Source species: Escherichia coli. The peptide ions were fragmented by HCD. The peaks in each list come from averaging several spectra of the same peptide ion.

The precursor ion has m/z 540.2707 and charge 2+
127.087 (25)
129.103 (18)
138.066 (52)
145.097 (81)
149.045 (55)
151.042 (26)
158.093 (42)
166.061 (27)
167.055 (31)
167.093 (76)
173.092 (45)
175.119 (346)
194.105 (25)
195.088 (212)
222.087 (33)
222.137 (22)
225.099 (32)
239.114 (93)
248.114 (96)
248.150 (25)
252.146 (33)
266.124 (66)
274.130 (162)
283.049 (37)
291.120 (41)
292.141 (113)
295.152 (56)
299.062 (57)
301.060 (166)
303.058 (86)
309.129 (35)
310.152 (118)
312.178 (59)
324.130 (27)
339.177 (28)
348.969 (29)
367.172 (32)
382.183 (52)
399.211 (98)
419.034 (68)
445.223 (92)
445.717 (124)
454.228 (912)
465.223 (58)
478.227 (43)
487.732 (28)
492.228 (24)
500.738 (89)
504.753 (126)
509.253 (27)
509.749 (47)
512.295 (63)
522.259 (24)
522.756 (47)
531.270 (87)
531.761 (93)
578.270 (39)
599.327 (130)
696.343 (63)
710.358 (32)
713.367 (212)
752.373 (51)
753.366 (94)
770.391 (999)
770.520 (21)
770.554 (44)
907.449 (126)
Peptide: ATHGNSLSHR
Assignment confidence: very strong
Other contenders: nothing close
Monoisotopic mass: 1078.5268 Da | Bond coverage: 9 of 9 | Species: Escherichia coli
Fragment assignments:
* 145.097 = a2+
* 158.093 = y1-NH3+
* 167.093 = int. HG-CO
* 173.092 = b2+
* 175.119 = y1+
* 195.088 = int. HG
* 225.099 = int. SH
* 239.114 = int. TH
* 292.141 = b3-H2O+
* 295.152 = y2-NH3+
* 309.129 = int. HGN
* 310.152 = b3+
* 312.178 = y2+
* 339.177 = a4+
* 367.172 = b4+
* 382.183 = y3-NH3+
* 399.211 = y3+
* 445.223 = y8-H2O++
* 445.717 = y8-NH3++
* 454.228 = y8++
* 504.753 = y9++
* 512.295 = y4+
* 531.270 = parent-H2O++
* 531.761 = parent-NH3++
* 599.327 = y5+
* 696.343 = y6-NH3+
* 713.367 = y6+
* 752.373 = y7-H2O+
* 753.366 = y7-NH3+
* 770.391 = y7+
* 907.449 = y8+